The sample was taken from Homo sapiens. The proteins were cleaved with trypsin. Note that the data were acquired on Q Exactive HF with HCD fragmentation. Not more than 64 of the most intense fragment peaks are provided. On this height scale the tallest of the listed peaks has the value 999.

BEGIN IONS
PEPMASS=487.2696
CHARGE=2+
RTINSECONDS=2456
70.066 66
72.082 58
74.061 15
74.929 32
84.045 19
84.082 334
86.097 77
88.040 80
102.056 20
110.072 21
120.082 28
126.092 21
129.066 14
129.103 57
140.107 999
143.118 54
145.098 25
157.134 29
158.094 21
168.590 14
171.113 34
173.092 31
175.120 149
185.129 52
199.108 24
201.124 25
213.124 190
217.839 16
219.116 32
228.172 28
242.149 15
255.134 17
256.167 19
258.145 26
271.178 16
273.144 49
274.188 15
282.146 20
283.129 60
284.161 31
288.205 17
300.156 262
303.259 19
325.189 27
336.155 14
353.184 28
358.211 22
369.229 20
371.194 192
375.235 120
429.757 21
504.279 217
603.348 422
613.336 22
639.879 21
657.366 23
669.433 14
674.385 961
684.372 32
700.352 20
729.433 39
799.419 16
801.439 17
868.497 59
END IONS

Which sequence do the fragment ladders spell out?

The precursor's neutral mass is 972.525 Da, given m/z 487.2696 and charge 2+.

y series, C-terminal end first, starting from the mass of water plus a proton (19.018):
y1 175.120: +156.102 = R
y2 288.205: +113.085 = L/I
y3 375.235: +87.030 = S
y4 504.279: +129.044 = E
y5 603.348: +99.069 = V
y6 674.385: +71.037 = A
From the last y ion up to MH+: 299.15 = a gap consistent with L/I + W

Beginning at a proton (1.007), read the b ions from the N-terminus:
b2 300.156: +299.149 = a gap consistent with L/I + W
b3 371.194: +71.038 = A
b ion 799.419: +428.225 = residues not identified by this step
Last b ion to MH+ minus water: 156.10 = R

Putting the steps together: (299.149 Da)AVESLR. This is not a full sequence. Each L may be isoleucine.

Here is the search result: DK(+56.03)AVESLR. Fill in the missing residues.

The gap of 299.149 is DK(+56.03), calculated 299.148.
The whole peptide comes to 972.524 Da, against 972.525 measured.

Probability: 90%
Ion assignments: 175.120 = y1 +R, 288.205 = y2 +L, 375.235 = y3 +S, 504.279 = y4 +E, 603.348 = y5 +V, 674.385 = y6 +A, 429.757 = y7^2+ +K(+56.03), 300.156 = b2 +DK(+56.03), 371.194 = b3 +A, 799.419 = b7, 158.094 = y1-NH3, 271.178 = y2-NH3, 358.211 = y3-NH3, 282.146 = b2-H2O, 283.129 = b2-NH3, 353.184 = b3-H2O, 88.040 = a1, 143.118 = int. AV-CO, 171.113 = int. AV, 201.124 = int. SL, 228.172 = int. K(+56.03)A-CO, 256.167 = int. K(+56.03)A, 72.082 = imm(V), 84.045 = imm(E-H2O), 86.097 = imm(L/I), 102.056 = imm(E)